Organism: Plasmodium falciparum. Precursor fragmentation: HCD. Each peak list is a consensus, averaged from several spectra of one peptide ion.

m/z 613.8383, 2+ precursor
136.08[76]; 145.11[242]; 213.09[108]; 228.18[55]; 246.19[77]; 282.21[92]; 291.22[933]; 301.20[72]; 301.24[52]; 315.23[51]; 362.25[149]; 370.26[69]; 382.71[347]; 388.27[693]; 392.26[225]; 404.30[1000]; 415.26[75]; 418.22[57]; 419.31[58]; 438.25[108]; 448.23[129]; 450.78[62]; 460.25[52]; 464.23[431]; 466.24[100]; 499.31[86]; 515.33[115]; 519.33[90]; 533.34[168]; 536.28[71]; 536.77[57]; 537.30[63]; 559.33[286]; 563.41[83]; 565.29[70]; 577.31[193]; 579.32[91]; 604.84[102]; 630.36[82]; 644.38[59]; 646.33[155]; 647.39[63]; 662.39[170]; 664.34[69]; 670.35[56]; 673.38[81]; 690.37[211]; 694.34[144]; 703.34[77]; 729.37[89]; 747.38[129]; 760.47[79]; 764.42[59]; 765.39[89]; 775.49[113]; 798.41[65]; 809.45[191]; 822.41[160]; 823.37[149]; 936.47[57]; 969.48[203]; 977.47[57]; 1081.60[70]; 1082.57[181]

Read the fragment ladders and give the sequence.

The neutral mass of the precursor (m/z 613.8383, 2+) is 1225.662 Da.

Stepping through the y ions from the C-terminus, beginning from water plus a proton (19.018):
y1 291.22: +272.20 = K(+144.10)
y2 404.30: +113.08 = L/I
y3 533.34: +129.04 = E
y4 662.39: +129.05 = E
y5 809.45: +147.06 = F
y? 969.48: +160.03 = maybe C + G; order not shown
Intact peptide (MH+) less the final y ion: 257.19 = L/I with the terminal +144.10

In the b series, reading runs from the N-terminus and begins at a proton (1.007):
b2 418.22: +417.21 = maybe S + W, after taking off the terminal +144.10; order not shown
b3 565.29: +147.07 = F
b4 694.34: +129.05 = E
b5 823.37: +129.03 = E
b6 936.47: +113.10 = L/I
Mass difference, last b ion to MH+ minus H2O: 272.19 = K(+144.10)

Partial sequence: (itraq4)-L[gap 160.03]FEELK(itraq4). Each L may be isoleucine.

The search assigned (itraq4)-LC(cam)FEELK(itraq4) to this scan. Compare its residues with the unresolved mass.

- C(cam): calculated 160.031, observed 160.03
Its calculated mass is 1225.662 Da, and the precursor gives 1225.662.

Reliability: almost certain
Annotation: 145.11 cleaved tag | 291.22 y1 | 404.30 y2 | 418.22 b2 | 515.33 y3-H2O | 533.34 y3 | 537.30 a3 | 565.29 b3 | 604.84 parent-H2O++ | 644.38 y4-H2O | 662.39 y4 | 694.34 b4 | 809.45 y5 | 823.37 b5 | 936.47 b6 | 969.48 y6